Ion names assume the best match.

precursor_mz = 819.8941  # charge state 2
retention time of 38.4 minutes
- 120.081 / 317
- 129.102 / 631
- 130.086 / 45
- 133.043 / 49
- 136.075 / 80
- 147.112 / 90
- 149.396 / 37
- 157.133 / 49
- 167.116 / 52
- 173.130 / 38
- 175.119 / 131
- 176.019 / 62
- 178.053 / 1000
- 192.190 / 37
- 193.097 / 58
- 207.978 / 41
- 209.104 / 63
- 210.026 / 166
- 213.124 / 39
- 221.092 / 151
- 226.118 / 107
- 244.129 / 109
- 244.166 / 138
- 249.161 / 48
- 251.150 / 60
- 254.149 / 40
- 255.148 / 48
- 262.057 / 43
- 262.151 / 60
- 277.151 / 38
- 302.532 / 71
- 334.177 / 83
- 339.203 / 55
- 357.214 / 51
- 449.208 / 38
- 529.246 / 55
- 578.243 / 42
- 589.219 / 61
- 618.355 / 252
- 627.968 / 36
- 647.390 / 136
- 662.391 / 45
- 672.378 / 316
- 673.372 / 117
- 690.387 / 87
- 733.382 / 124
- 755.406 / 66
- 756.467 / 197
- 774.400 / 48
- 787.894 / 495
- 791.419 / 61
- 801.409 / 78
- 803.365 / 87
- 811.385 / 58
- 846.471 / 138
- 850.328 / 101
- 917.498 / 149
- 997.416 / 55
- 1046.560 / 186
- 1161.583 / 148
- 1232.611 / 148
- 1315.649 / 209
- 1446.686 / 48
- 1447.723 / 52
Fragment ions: y1 at 175.119, y2 at 262.151, y6 at 618.355, y7 at 733.382, y8 at 846.471, y9 at 917.498, y10 at 1046.560, y11 at 1161.583, y12 at 1232.611, y13-CH4SO at 1315.649, y14-CH4SO at 1446.686, b5-CH4SO at 529.246, precursor-CH4SO^2+ at 787.894, precursor-NH3^2+ at 811.385
Ranking:
1. KMM[+15.9949]ADEALDSGLVSR (likely)
2. KM[+15.9949]MADEALDSGLVSR (long shot)
The fragments leave the site open.
Protein match: Delta(3,5)-Delta(2,4)-dienoyl-CoA isomerase, mitochondrial (Ech1, Q62651)

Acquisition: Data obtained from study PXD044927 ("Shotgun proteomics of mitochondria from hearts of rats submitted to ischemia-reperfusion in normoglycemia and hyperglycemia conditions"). The origin of the sample is Rattus norvegicus. Experimental condition: material: cardiac mitochondria; treatment: ex vivo ischemia-reperfusion; medium: hyperglycemic Krebs-Henseleit buffer. The sample was digested using trypsin. Acquisition was done on Q Exactive HF.